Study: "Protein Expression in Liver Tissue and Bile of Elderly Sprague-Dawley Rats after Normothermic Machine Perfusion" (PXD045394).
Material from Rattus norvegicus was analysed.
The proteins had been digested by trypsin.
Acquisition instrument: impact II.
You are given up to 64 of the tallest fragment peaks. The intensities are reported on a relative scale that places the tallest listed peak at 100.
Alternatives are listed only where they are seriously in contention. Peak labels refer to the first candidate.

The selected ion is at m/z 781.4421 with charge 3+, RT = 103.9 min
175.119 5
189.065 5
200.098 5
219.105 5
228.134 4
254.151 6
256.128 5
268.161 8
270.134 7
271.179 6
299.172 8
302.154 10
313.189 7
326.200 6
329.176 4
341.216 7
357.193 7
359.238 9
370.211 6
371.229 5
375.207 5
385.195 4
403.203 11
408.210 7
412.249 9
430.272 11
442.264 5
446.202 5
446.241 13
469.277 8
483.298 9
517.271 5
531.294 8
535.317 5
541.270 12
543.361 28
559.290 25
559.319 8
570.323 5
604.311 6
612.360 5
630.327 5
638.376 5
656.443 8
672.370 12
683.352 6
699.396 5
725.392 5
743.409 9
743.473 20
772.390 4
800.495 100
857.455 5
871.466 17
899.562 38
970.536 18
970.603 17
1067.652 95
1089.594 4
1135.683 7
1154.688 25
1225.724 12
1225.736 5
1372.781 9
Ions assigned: y1 175.119, y3 359.238, y4 430.272, y5 543.361, y6 656.443, y7 743.473, y8 800.495, y9 899.562, y10 970.603, y11 1067.652, y12 1154.688, y13 1225.724, y14 1372.781, b3 302.154, b4 403.203, b6 559.290, b7 672.370, b8 743.409, b10 871.466, b11 970.536, y2-NH3 271.179, b4-H2O 385.195, b6-H2O 541.270, b8-H2O 725.392, a4 375.207, a6 531.294, int(GAV) 228.134, int(ASP) 256.128, int(AGAV) 299.172, int(GVIA) 341.216, int(LTGV) 371.229
Match: GMLTGVIAGAVFASPAVGSILAAIR (near certain, 99%)
Monoisotopic mass: 2341.3192 Da; Intensity explained: 73%; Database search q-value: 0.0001; From protein: Triokinase/FMN cyclase (Tkfc, Q4KLZ6); Protein positions: 70-94; Species: Rattus norvegicus